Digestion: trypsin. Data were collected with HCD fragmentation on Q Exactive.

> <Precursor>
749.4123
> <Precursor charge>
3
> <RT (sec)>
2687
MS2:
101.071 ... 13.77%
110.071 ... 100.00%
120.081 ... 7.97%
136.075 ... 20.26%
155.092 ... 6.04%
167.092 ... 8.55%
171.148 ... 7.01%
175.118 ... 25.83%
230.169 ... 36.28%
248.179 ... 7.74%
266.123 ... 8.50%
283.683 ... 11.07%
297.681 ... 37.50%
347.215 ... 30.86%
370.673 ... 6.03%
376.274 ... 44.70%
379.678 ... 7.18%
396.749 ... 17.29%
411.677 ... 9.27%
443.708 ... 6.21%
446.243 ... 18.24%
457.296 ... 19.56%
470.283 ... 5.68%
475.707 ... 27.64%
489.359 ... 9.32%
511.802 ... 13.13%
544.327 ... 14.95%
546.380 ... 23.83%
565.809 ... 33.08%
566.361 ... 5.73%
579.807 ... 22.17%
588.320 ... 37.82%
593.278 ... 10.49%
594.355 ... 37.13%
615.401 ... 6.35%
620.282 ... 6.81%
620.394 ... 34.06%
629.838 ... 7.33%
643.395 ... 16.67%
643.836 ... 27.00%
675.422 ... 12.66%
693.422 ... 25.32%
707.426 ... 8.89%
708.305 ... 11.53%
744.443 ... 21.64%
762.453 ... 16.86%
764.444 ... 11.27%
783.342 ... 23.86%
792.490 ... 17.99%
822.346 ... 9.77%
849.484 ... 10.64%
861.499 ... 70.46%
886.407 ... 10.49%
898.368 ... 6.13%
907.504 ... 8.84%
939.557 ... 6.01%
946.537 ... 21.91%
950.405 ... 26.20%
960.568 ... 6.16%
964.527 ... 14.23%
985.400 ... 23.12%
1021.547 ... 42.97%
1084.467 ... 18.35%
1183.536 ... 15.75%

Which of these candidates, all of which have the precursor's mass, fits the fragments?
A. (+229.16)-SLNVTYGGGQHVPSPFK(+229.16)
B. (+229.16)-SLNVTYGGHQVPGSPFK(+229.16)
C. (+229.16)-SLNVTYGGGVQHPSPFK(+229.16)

Candidate B, (+229.16)-SLNVTYGGHQVPGSPFK(+229.16).

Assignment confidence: almost certain, 99%
Fragment annotation: imm. Q (101.071), imm. H (110.071), imm. F (120.081), imm. Y (136.075), intact tag (230.169), int. HQ (266.123), y1 (376.274), b3 (544.327), b9^2 (579.807), a4 (615.401), y3 (620.394), b4 (643.395), b10^2 (643.836), y4 (707.426), b5 (744.443), y5 (764.444), y6 (861.499), b6 (907.504), y7 (960.568), b7 (964.527), b8 (1021.547)